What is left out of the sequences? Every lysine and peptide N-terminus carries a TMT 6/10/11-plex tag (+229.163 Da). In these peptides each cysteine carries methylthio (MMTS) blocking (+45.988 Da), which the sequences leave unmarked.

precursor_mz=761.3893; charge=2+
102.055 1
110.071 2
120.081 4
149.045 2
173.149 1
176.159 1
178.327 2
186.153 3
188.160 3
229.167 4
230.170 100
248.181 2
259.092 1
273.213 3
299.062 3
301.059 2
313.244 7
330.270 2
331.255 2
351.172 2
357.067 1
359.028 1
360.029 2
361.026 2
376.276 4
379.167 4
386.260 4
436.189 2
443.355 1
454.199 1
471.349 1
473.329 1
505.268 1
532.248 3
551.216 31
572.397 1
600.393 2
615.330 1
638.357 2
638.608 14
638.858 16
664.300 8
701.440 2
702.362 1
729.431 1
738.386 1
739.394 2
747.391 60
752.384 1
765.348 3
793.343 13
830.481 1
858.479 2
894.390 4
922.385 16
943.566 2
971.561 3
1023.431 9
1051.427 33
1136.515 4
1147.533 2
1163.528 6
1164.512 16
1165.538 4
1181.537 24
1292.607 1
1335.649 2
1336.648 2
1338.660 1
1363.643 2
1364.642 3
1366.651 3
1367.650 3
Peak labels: nothing assigned
Potential peptides: not identified
Measured neutral mass: 1520.764 Da

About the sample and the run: The biological source of the sample is Mus musculus. Recorded for this sample: strain: C57BL/6J; material: quadriceps muscle; extract: TiO2 phosphopeptide enrichment (acetyl-lysine flow-through); sex: male; mixed groups: young, aged, aged + Corylin, pooled reference. The enzyme used for digestion was trypsin. Instrument | Orbitrap Fusion Lumos.